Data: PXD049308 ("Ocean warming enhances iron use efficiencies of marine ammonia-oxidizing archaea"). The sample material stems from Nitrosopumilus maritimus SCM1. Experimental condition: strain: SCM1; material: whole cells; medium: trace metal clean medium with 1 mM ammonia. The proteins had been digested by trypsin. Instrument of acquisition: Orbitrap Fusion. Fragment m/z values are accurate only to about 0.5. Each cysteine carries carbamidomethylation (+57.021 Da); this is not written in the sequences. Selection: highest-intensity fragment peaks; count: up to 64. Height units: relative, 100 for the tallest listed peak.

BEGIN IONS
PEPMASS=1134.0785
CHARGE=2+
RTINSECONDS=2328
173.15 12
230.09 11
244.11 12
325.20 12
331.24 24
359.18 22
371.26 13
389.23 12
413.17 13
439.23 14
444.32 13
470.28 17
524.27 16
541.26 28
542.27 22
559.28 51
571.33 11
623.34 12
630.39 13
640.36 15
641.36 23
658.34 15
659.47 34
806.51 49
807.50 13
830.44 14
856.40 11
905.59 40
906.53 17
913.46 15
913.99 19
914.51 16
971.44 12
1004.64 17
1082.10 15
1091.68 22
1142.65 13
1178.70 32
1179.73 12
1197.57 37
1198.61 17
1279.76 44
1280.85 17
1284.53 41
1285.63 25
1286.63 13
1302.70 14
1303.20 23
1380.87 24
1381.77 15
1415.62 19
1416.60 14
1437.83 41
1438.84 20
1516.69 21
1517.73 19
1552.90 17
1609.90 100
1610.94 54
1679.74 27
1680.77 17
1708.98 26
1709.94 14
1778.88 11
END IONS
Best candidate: TVDNEVGDGTTSSVVFGGTLLAK
Certainty: 99%
Not ruled out: -
PTMs: none; Elemental formula: C97H159N25O37; Theoretical neutral mass: 2266.1329 Da; Mass error: +4.2 ppm; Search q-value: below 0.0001; Taxon: Nitrosopumilus maritimus; Order not fixed by the main ion series: T1-E5, G17-T19, L21-K23
Explained peaks:
ion	m/z
y3	331.24
y4	444.32
y7	659.47
y8	806.51
y9	905.59
y10	1004.64
y11	1091.68
y12	1178.70
y13	1279.76
y14	1380.87
y15	1437.83
y16	1552.90
y17	1609.90
y18	1708.98
b5	559.28
b6	658.34
b8	830.44
b4-NH3	413.17
b5-H2O	541.26
b6-H2O	640.36
b6-NH3	641.36
b10-NH3	971.44
a2	173.15
a6	630.39
y8 13C	807.50
y9 13C	906.53
y12 13C	1179.73
y13 13C	1280.85
y14 13C	1381.77
y15 13C	1438.84
y17 13C	1610.94
y18 13C	1709.94